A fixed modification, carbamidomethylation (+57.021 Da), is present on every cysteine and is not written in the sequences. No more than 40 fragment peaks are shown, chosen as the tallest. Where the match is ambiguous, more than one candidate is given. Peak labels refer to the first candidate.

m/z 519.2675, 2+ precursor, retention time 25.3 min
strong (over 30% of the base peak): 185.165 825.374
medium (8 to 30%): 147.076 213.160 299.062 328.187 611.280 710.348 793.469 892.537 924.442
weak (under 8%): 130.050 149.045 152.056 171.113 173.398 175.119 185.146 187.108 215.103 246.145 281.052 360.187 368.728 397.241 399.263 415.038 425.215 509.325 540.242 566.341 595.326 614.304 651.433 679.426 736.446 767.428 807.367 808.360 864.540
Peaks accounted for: 171.113 = internal VA; 175.119 = y1; 185.165 = a2; 187.108 = internal VD-28; 213.160 = b2; 215.103 = internal VD; 328.187 = b3; 425.215 = y3; 540.242 = y4; 611.280 = y5; 710.348 = y6; 807.367 = y7-18; 825.374 = y7; 924.442 = y8
ID: IVDVADYSR (very strong)
Modified residues: none
Calculated mass: 1036.5189 Da
Share of listed intensity explained: 71%
Cleavages seen: 7 of 8
From protein: Glutamine synthetase (glnA1, A0A0D8FVU3)
Location: 173-181
Species: Ferrimicrobium acidiphilum
Observed mass: 1036.520 Da
Stretches of unproven order: Y7-S8

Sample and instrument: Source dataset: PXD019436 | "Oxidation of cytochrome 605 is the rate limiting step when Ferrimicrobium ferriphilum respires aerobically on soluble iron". Material from Ferrimicrobium acidiphilum DSM 19497 was analysed. The peptides result from digestion with trypsin. Mass spectrometer: Orbitrap Fusion. Fragmentation method: HCD.